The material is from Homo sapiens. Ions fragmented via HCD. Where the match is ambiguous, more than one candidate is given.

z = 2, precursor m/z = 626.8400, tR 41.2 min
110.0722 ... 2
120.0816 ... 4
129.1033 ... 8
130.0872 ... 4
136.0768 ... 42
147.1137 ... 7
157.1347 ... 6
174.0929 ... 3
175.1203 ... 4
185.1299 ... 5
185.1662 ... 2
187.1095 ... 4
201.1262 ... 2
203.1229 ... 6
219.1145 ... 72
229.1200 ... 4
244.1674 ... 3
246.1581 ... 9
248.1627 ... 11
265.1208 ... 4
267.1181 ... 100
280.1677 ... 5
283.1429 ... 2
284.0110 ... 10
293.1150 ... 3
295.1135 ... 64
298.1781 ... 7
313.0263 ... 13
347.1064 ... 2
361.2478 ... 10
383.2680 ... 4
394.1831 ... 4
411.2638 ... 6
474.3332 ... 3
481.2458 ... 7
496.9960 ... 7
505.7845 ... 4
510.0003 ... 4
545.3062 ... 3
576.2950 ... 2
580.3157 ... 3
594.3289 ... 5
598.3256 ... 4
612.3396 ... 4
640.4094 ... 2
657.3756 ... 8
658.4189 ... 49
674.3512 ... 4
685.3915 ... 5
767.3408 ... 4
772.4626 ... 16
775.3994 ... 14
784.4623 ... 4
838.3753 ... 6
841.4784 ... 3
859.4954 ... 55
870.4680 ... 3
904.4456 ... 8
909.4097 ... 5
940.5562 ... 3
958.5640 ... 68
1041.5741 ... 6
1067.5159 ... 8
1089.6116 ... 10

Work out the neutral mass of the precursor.
1251.665 Da [(m/z − 1.00728) × 2].

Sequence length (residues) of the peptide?
It contains 11 residues.

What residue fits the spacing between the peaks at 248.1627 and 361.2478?
The gap equals 113.0851 and corresponds to leucine or isoleucine (L/I), which has a residue mass of 113.0841.

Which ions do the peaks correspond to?
147.1137 y1, 248.1627 y2, 361.2478 y3, 474.3332 y4, 658.4189 y6, 772.4626 y7, 859.4954 y8, 958.5640 y9, 1089.6116 y10, 545.3062 y10^2, 295.1135 b2, 394.1831 b3, 129.1033 y1-18, 130.0872 y1-17, 640.4094 y6-18, 841.4784 y8-18, 940.5562 y9-18, 267.1181 a2, 187.1095 internal VS, 201.1262 internal SL, 280.1677 internal PSL-18, 298.1781 internal PSL, 411.2638 internal PSLI, 136.0768 Y immonium

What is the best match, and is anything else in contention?
YMVSNPSLITK, probability 99%

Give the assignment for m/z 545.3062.
The annotation at m/z 545.3062 is y10^2, which stands for the last 10 residues (MVSNPSLITK), charge 2+.

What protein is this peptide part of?
Uroplakin-1a (UPK1A, O00322), residues 120 to 130.